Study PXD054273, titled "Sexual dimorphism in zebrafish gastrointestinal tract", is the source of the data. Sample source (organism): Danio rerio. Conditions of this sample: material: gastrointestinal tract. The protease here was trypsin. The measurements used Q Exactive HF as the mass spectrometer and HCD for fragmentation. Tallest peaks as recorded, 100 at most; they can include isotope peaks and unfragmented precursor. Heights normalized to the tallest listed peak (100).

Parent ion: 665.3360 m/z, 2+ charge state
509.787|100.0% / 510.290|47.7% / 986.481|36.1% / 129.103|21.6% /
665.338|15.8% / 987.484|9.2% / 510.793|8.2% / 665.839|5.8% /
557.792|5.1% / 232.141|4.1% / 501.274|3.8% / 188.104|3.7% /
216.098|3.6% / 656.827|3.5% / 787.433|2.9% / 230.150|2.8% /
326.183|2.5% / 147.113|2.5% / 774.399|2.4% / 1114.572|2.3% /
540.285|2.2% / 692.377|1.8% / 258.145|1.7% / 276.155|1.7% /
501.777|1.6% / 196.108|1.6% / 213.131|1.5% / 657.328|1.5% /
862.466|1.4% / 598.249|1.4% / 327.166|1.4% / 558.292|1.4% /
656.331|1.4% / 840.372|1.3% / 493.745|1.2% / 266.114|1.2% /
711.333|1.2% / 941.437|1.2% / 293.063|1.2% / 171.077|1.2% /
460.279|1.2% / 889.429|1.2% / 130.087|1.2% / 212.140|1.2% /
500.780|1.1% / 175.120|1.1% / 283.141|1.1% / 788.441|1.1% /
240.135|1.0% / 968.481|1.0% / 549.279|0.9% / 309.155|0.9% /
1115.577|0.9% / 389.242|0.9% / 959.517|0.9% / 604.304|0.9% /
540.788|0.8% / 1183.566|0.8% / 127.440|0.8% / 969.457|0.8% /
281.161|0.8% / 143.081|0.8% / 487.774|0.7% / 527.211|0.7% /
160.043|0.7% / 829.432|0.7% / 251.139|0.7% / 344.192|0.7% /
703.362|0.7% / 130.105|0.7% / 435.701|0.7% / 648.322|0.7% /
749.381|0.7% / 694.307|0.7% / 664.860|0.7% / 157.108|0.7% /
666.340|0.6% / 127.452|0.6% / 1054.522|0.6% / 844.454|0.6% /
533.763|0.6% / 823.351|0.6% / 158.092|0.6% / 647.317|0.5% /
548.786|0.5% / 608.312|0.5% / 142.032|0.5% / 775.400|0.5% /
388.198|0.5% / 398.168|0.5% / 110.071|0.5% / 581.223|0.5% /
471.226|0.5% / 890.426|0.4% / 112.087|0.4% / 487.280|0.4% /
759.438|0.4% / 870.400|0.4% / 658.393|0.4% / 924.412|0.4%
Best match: NTKPDANEALEK (0.99)
Calculated mass: 1328.6572 Da
Backbone bonds with an ion: 10 of 11
From protein: Chloride intracellular channel protein (clic5b, Q6NXB5)
Position in protein: 286-297
Organism: Danio rerio
Observed mass: 1328.657 Da
Order taken from the database: N7-E8
Peak labels: y1 (147.113); y2 (276.155); y3 (389.242); y4 (460.279); y6 (703.362); y7 (774.399); y8 (889.429); y9 (986.481); y9++ (493.745); y10 (1114.572); y10++ (557.792); y11++ (608.312); b2 (216.098); b3 (344.192); b8 (870.400); b8++ (435.701); b9 (941.437); b9++ (471.226); b10 (1054.522); b11 (1183.566); y1-H2O (129.103); y1-NH3 (130.087); y2-H2O (258.145); y9-NH3 (969.457); y10-H2O++ (548.786); y10-NH3++ (549.279); b3-H2O (326.183); b3-NH3 (327.166); b9-NH3 (924.412); a2 (188.104); precursor-H2O++ (656.331); precursor-NH3++ (656.827); precursor++ (665.338); int PDAN (398.168); int PDANE (527.211); int PDANEA (598.249); y1-H2O isotope (130.105); y10++ isotope (558.292); precursor-NH3++ isotope (657.328); precursor++ isotope (665.839); precursor++ 2nd isotope (666.340); y7 isotope (775.400); y8 isotope (890.426); y9 isotope (987.484); y10 isotope (1115.577)